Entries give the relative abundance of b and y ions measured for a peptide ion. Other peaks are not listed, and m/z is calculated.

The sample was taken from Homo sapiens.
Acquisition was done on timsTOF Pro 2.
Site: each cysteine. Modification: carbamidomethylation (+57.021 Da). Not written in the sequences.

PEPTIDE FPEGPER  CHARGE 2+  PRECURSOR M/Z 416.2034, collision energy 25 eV
245.128/31 <b2>
304.162/36 <y2>
374.171/27 <b3>
401.214/45 <y3>
458.236/56 <y4>
528.245/14 <b5>
587.278/100 <y5>
657.288/20 <b6>
684.331/91 <y6>

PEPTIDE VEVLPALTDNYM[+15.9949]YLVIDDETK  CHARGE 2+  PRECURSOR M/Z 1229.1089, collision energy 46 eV
328.187/34 <b3>
377.203/54 <y3>
441.271/10 <b4>
720.341/100 <y6>
722.445/26 <b7>
819.409/23 <y7>
823.492/74 <b8>
938.519/45 <b9>
1215.626/10 <b11>
1242.592/12 <y10>
1638.808/50 <b14>

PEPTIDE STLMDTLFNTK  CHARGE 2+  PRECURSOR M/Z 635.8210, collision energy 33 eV
248.160/7 <y2>
302.171/24 <b3>
362.203/25 <y3>
433.212/12 <b4>
509.272/29 <y4>
548.238/7 <b5>
622.356/31 <y5>
649.286/4 <b6>
723.404/34 <y6>
762.370/8 <b7>
838.430/90 <y7>
909.439/3 <b8>
969.471/100 <y8>
1023.482/6 <b9>
1082.555/38 <y9>
1124.529/7 <b10>
1183.603/3 <y10>

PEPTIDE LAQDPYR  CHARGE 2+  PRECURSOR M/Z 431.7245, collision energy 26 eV
313.187/15 <b3>
338.182/13 <y2>
428.214/18 <b4>
435.235/66 <y3>
550.262/30 <y4>
678.321/100 <y5>
749.358/65 <y6>

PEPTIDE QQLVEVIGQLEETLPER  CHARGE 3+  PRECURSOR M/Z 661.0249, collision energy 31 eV
257.124/64 <b2>
370.208/41 <b3>
401.214/53 <y3>
469.277/71 <b4>
514.298/41 <y4>
557.791/100 <y9++>
598.320/85 <b5>
615.346/26 <y5>
642.843/30 <y11++>
697.388/47 <b6>
744.389/72 <y6>
810.472/10 <b7>
867.493/20 <b8>
873.431/41 <y7>
986.515/33 <y8>
995.552/45 <b9>
1108.636/22 <b10>
1114.574/32 <y9>
1171.595/19 <y10>

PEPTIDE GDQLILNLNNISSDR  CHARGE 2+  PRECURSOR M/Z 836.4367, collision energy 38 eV
301.114/76 <b3>
377.178/62 <y3>
414.198/53 <b4>
464.210/100 <y4>
527.282/40 <b5>
640.366/98 <b6>
691.337/63 <y6>
754.409/42 <b7>
805.380/72 <y7>
867.493/35 <b8>
918.464/46 <y8>
981.536/25 <b9>
1032.507/23 <y9>
1145.591/94 <y10>
1208.663/48 <b11>
1258.675/43 <y11>

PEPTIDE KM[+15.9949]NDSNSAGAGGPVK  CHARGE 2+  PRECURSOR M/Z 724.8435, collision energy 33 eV
276.138/100 <b2>
528.314/59 <y6>
585.336/23 <y7>
592.240/39 <b5>
857.448/61 <y10>
864.352/30 <b8>
944.480/28 <y11>
1059.506/52 <y12>
1106.453/56 <b12>
1302.574/32 <b14>

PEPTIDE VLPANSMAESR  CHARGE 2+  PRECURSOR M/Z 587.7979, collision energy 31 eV
213.160/12 <b2>
262.151/11 <y2>
310.213/9 <b3>
381.250/5 <b4>
391.194/15 <y3>
462.231/15 <y4>
495.293/2 <b5>
593.271/12 <y5>
680.303/30 <y6>
713.365/2 <b7>
794.346/53 <y7>
865.383/45 <y8>
962.436/100 <y9>
1075.520/2 <y10>

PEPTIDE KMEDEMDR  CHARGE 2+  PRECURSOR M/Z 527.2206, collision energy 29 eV
504.212/89 <b4>
550.229/88 <y4>
633.255/72 <b5>
665.256/73 <y5>
764.295/33 <b6>
794.299/100 <y6>
879.322/43 <b7>
925.339/81 <y7>

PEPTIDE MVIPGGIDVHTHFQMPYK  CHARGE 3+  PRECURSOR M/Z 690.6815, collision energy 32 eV
231.116/26 <b2>
344.200/19 <b3>
407.229/18 <y3>
441.253/7 <b4>
498.274/16 <b5>
538.269/10 <y4>
594.785/16 <y9++>
644.319/9 <y10++>
668.380/4 <b7>
701.832/8 <y11++>
786.885/5 <y13++>
813.396/6 <y6>
815.396/16 <y14++>
863.922/100 <y15++>
920.464/16 <y16++>
950.455/11 <y7>
969.998/11 <y17++>
1051.503/11 <y8>
1188.562/11 <y9>
1287.630/10 <y10>